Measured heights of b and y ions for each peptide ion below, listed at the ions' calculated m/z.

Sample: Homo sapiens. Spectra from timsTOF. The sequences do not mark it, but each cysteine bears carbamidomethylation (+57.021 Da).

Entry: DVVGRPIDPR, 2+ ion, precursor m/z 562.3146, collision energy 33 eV
mz[272.172] = 100 y2
mz[371.193] = 9 b4
mz[527.294] = 27 b5
mz[597.336] = 18 y5
mz[737.430] = 30 b7
mz[852.457] = 52 b8

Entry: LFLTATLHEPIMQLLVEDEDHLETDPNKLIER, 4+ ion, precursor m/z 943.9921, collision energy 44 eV
mz[374.244] = 66 b3
mz[475.292] = 73 b4
mz[530.330] = 50 y4
mz[618.853] = 63 b11^2
mz[647.376] = 64 b6
mz[684.373] = 72 b12^2
mz[732.894] = 88 y12^2
mz[748.403] = 79 b13^2
mz[760.460] = 26 b7
mz[861.487] = 7 b15^2
mz[869.520] = 40 y7
mz[912.442] = 80 y15^2
mz[975.542] = 100 b17^2
mz[976.963] = 51 y16^2
mz[1026.498] = 48 y17^2
mz[1083.040] = 58 y18^2
mz[1123.615] = 54 b10
mz[1139.582] = 46 y19^2
mz[1203.611] = 54 y20^2
mz[1214.638] = 46 y10
mz[1236.699] = 50 b11

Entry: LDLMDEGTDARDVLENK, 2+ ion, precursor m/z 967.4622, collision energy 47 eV
mz[229.118] = 61 b2
mz[261.156] = 61 y2
mz[342.202] = 100 b3
mz[503.282] = 78 y4
mz[588.270] = 59 b5
mz[602.351] = 19 y5
mz[717.312] = 79 b6
mz[717.378] = 58 y6
mz[944.516] = 75 y8
mz[990.408] = 12 b9
mz[1059.543] = 34 y9
mz[1160.591] = 38 y10
mz[1217.547] = 77 b11
mz[1217.612] = 18 y11
mz[1332.574] = 25 b12
mz[1461.682] = 22 y13
mz[1592.722] = 42 y14

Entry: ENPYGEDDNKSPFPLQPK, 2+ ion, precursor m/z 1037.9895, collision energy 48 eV
mz[372.224] = 88 y3
mz[582.361] = 65 y5
mz[913.514] = 66 y8
mz[920.327] = 100 b8
mz[1249.497] = 48 b11